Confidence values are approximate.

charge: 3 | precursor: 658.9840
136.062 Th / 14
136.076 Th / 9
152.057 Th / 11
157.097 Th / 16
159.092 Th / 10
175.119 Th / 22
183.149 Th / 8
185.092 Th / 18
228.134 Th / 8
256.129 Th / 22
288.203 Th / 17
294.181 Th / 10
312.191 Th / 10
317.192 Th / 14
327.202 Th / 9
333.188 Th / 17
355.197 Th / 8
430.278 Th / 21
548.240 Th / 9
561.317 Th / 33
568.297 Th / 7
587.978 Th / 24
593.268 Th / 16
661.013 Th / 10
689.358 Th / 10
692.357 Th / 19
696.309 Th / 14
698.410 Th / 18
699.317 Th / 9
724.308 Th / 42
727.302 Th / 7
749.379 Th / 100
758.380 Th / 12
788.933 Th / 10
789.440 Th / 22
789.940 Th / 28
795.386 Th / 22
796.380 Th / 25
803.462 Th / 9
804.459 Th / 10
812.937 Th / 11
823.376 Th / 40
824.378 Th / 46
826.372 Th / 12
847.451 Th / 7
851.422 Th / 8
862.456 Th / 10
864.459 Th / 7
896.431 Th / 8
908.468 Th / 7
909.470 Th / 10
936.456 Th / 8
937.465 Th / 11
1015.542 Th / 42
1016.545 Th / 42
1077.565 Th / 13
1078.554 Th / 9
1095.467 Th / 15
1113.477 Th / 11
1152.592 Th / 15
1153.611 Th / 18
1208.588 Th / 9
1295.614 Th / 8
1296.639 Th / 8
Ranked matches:
#1 SPAVMGHSMGGTIGMMLAAR [99%]
Modified residues: none; Calculated monoisotopic mass: 1973.9308 Da; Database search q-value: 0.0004; Organism: Caulobacter vibrioides; Neutral mass: 1973.930 Da
Fragment annotation: 157.097 a2, 175.119 y1, 185.092 b2, 228.134 a3, 256.129 b3, 317.192 y3, 327.202 a4, 355.197 b4, 430.278 y4, 548.240 b12-H2O^2+, 561.317 y5, 692.357 y6, 749.379 y7, 862.456 y8, 1095.467 b12-H2O, 1113.477 b12, 1208.588 y12, 1295.614 y13

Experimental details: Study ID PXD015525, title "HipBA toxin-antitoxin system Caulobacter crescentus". The sample comes from Caulobacter vibrioides NA1000. Recorded for this sample: strain: NA1000; material: cells; genotype: wild type; time: exponential phase; medium: PYE; extract: SCX fraction, IMAC phosphopeptide enrichment. Digest: trypsin. The measurements used Q Exactive as the mass spectrometer and HCD for fragmentation.